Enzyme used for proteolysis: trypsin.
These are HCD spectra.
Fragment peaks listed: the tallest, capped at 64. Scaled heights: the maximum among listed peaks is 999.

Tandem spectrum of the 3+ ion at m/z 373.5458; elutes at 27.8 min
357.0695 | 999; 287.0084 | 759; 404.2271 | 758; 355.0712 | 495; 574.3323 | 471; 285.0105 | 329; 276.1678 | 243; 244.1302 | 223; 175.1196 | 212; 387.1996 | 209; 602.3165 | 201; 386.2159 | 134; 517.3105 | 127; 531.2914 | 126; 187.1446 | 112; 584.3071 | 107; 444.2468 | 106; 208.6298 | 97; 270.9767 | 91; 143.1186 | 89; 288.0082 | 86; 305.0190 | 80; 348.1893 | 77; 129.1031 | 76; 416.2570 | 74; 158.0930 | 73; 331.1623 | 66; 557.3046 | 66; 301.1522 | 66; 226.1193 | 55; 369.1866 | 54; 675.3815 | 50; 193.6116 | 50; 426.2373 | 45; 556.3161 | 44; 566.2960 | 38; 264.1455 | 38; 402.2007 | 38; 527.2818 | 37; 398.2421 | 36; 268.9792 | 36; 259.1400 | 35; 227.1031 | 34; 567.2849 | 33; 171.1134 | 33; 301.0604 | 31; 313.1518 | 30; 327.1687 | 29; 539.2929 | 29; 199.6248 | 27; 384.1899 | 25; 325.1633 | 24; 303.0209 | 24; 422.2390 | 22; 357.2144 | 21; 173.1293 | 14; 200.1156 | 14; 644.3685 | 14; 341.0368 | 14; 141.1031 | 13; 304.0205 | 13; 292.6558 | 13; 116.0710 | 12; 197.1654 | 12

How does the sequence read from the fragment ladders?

The precursor ion at m/z 373.5458 carries charge 3+, so its neutral mass is 1117.616 Da.

y series, reading in from the C-terminus, initial value water plus a proton (19.018):
y1 175.1196: +156.1018 = R
y2 276.1678: +101.0482 = T
y3 404.2271: +128.0593 = Q
y4 517.3105: +113.0834 = L/I
y5 574.3323: +57.0218 = G
y6 675.3815: +101.0492 = T
The last y ion falls 443.24 short of MH+, which corresponds to a stretch that the mass alone does not identify

From a start of one proton (1.007), the b ions read from the N-terminal end:
b2 244.1302: +243.1229 = a gap (could be D + K, or R + S, in either order)
b3 331.1623: +87.0321 = S
b4 444.2468: +113.0845 = L/I
b6 602.3165: +158.0697 = a gap (could be A + S, or G + T, in either order)

These steps get as far as {243.1229}SLTGLQTR, leaving the gaps open. Leu and Ile weigh the same, so both are written L.

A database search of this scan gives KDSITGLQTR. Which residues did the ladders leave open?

- KD: calculated 243.122, observed 243.1229
Its calculated mass is 1117.609 Da, and the precursor gives 1117.616.

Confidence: 0.99
Assignments:
- 175.1196: y1
- 276.1678: y2
- 404.2271: y3
- 517.3105: y4
- 574.3323: y5
- 675.3815: y6
- 244.1302: b2
- 331.1623: b3
- 444.2468: b4
- 602.3165: b6
- 158.0930: y1-NH3
- 259.1400: y2-NH3
- 386.2159: y3-H2O
- 387.1996: y3-NH3
- 193.6116: y3-H2O++
- 557.3046: y5-NH3
- 226.1193: b2-H2O
- 227.1031: b2-NH3
- 313.1518: b3-H2O
- 426.2373: b4-H2O
- 527.2818: b5-H2O
- 264.1455: b5-H2O++
- 584.3071: b6-H2O
- 292.6558: b6-H2O++
- 143.1186: internal GL-CO
- 171.1134: internal GL